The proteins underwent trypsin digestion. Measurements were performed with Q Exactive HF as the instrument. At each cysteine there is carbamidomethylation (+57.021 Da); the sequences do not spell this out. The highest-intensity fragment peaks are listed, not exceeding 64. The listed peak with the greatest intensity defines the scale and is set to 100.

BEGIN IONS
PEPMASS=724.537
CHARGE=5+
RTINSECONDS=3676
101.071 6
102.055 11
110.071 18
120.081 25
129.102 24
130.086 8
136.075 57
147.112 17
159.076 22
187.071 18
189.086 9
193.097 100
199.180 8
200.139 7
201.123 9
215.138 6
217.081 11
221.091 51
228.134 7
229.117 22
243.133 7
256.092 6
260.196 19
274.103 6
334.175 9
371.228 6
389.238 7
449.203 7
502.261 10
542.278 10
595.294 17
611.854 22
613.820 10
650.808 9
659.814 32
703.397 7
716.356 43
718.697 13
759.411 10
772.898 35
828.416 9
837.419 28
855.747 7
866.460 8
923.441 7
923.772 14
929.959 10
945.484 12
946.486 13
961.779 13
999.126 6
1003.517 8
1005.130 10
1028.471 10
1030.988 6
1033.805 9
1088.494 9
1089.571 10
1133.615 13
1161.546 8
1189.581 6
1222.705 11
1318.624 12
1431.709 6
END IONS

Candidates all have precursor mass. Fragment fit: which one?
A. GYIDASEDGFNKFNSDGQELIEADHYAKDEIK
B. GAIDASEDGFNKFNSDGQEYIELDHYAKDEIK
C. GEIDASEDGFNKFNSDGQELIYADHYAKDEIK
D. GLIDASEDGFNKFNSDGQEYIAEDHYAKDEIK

A: GYIDASEDGFNKFNSDGQELIEADHYAKDEIK. Totals of matched b and y ions: 24 for A, 7 for B, 10 for C and 11 for D.

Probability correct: 0.99
Fragment assignments:
- 101.07: Q immonium
- 102.06: E immonium
- 110.07: H immonium
- 120.08: F immonium
- 129.10: y1-H2O
- 130.09: y1-NH3
- 136.08: Y immonium
- 147.11: y1
- 159.08: int. AS
- 187.07: int. DA
- 189.09: int. SE-CO
- 193.10: a2
- 200.14: int. AK
- 201.12: int. ID-CO
- 215.14: int. EL-CO
- 217.08: int. SE
- 221.09: b2
- 229.12: int. ID
- 243.13: int. EL
- 256.09: int. DAS-H2O
- 260.20: y2
- 274.10: int. DAS
- 334.18: b3
- 371.23: y3-H2O
- 389.24: y3
- 449.20: b4
- 502.26: y8++
- 595.29: y10++
- 650.81: y11-H2O++
- 659.81: y11++
- 703.40: y6
- 716.36: y12++
- 772.90: y13++
- 828.42: y14-H2O++
- 837.42: y14++
- 866.46: y7
- 923.44: y24+++
- 923.77: y24+++ iso1
- 929.96: y16++
- 961.78: y25+++
- 1003.52: y8
- 1030.99: y18++
- 1033.81: y27+++
- 1161.55: y20++
- 1189.58: y10
- 1318.62: y11
- 1431.71: y12